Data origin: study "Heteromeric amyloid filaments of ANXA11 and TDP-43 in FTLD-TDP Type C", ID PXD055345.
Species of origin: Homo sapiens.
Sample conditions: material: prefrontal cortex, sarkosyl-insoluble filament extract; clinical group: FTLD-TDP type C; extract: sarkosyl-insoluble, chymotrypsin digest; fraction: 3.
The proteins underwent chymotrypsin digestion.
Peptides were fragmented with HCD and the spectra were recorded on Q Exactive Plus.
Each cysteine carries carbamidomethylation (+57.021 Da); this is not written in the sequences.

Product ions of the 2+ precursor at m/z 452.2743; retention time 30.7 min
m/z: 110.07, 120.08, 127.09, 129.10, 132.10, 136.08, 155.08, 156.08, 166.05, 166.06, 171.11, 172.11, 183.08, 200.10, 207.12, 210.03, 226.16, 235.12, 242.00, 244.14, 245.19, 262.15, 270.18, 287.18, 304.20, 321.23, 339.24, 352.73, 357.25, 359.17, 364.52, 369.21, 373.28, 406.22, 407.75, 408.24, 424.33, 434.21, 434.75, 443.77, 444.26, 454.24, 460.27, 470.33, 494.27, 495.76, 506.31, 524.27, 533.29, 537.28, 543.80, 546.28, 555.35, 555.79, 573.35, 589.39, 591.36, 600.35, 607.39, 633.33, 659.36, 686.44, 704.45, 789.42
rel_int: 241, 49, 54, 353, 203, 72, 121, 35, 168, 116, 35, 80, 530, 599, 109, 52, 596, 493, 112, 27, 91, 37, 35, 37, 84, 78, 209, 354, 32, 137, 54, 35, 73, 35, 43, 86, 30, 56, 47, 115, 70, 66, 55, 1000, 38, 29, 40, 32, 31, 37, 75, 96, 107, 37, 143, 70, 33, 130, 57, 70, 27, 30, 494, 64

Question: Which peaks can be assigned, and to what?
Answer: y1 +L = 132.10, y2 +L = 245.19, y3 +K = 373.28, y4 +P = 470.33, y5 +H = 607.39, y5(2+) = 304.20, y6 +P = 704.45, y6(2+) = 352.73, b2 +AQ = 200.10, b4 +PH = 434.21, b6 +PK = 659.36, y7-NH3(2+) = 408.24, b2-NH3 = 183.08, a2 = 172.11, a4 = 406.22, internal-PH-CO = 207.12, internal-PK = 226.16, internal-PH = 235.12, internal-PKL = 339.24, internal-PHPK = 460.27, internal-PHPKL = 573.35, Imm-H = 110.07

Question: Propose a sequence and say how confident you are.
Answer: AQPHPKLL [0.99]